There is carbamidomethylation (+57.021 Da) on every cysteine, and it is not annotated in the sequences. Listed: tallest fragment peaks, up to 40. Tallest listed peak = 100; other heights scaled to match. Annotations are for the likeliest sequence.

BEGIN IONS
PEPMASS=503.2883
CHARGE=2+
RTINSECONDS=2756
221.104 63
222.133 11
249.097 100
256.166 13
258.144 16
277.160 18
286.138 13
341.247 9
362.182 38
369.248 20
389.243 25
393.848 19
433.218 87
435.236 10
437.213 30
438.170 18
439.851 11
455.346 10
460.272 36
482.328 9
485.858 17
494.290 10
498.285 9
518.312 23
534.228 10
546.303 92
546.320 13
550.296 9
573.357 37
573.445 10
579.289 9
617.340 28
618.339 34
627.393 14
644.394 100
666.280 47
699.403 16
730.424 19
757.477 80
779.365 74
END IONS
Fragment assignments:
* 389.24 = y3 +LEK
* 460.27 = y4 +A
* 573.36 = y5 +L
* 644.39 = y6 +A
* 757.48 = y7 +I
* 249.10 = b2 +[Gln->pyro-Glu]-QH
* 362.18 = b3 +I
* 433.22 = b4 +A
* 546.30 = b5 +L
* 617.34 = b6 +A
* 730.42 = b7 +L
* 258.14 = y2-H2O
* 221.10 = a2
* 494.29 = p-H2O^2+
* 256.17 = internal-ALA
* 369.25 = internal-IALA
Best match: [Gln->pyro-Glu]-QHIALALEK (0.99)
Mods: cyclisation to pyroglutamate on the N-terminus | Theoretical neutral mass: 1004.5655 Da | Share of listed intensity explained: 63% | Backbone bonds with an ion: 6 of 8 | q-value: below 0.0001 | From protein: MICOS complex subunit MIC60 (IMMT, F1MXX0) | Neutral mass: 1004.562 Da | Order not shown by the fragments: Q1-H2, E8-K9

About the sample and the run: This sample is of Bos taurus origin. The study compares the proteome of bovine embryos developed in vivo (recovered from superovulated, inseminated donors) with embryos produced in vitro, to assess the maternal contribution to early development. Pools of 4 grade-1 embryos at five stages (4-6 cell, 8-12 cell, morula, compact morula, blastocyst) were analysed by label-free quantitative nanoLC-MS/MS, with 3-4 pools per origin and stage. Recorded for this sample: material: pool of 4 embryos; time: 8-12 cell stage. Enzyme: trypsin. The mass spectrometer used for acquisition was timsTOF.